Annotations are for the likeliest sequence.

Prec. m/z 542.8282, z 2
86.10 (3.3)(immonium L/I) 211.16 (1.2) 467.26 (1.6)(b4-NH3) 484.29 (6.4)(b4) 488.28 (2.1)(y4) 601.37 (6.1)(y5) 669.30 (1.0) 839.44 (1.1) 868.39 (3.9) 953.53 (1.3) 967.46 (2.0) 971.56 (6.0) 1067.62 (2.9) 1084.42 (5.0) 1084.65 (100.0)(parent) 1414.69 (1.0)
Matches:
  RVIDLRAEL, 90%
Modified residues: none; Mass error: +1.7 ppm; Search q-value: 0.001; Neutral mass: 1083.642 Da

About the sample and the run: The sample was prepared from Homo sapiens. Take into account that no protease digestion was applied to these peptides. The instrument used was Orbitrap Fusion.